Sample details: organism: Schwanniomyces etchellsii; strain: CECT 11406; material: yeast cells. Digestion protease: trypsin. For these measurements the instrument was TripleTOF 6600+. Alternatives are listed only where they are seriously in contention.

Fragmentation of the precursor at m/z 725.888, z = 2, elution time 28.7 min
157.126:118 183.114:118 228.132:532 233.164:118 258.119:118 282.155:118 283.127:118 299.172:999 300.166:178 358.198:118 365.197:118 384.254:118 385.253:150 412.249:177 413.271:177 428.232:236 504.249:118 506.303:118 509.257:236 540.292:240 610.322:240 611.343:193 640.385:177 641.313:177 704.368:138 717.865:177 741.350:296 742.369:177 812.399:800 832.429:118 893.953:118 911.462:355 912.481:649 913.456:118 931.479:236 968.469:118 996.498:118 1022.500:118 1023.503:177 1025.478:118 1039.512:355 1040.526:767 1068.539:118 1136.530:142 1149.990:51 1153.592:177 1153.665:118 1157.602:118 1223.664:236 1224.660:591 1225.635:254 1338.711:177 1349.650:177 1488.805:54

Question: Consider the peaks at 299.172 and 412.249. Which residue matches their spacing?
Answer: With a residue mass of 113.084, leucine or isoleucine (L/I) matches the gap of 113.077.

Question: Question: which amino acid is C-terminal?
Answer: That is lysine (K).

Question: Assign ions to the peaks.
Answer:
  228.132 b2
  299.172 b3
  412.249 b4
  610.322 y5
  741.350 y6
  812.399 y7
  911.462 y8
  1022.500 y9-NH3
  1039.512 y9
  1157.602 b11
  1223.664 y11

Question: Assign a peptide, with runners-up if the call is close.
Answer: INALQVAMTQSFK, 0.90; else LNALQVAMTQSFK, 0.10
I/L variants: identical fragment masses.